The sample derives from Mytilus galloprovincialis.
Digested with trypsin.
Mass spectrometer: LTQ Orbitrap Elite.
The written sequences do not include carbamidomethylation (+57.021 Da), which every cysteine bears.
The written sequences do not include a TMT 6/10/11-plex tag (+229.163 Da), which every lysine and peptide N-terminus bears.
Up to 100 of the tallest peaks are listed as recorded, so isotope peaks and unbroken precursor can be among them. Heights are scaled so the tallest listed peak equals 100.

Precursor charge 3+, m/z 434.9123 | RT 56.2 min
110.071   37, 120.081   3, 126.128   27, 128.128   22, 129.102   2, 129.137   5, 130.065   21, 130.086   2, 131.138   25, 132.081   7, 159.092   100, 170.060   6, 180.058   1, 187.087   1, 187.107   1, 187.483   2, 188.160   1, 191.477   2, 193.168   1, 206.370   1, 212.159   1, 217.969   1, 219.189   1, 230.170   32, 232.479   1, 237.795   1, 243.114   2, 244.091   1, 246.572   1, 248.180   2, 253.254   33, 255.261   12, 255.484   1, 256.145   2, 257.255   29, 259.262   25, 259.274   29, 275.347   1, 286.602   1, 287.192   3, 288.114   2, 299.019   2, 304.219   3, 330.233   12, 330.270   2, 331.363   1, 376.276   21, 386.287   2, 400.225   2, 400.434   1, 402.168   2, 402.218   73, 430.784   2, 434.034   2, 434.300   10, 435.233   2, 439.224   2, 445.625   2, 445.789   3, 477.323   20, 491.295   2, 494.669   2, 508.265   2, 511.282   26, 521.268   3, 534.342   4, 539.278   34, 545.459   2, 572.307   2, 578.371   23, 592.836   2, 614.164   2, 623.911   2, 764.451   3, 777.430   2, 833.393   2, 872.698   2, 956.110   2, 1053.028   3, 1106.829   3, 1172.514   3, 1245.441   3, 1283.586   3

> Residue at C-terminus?
Lysine, symbol K.

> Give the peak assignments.
Imm-W 159.09, b2 402.22, Imm-H 110.07, b3 539.28, tag ion 230.17, reporter 126.13, a3 511.28, reporter 131.14, y3 578.37, reporter 128.13, y1 376.28, y2 477.32, reporter 129.14, y4 764.45, b1 287.19, b3-H2O 521.27

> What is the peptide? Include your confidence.
GDHWTTK
Match confidence: confident
Also possible: n/a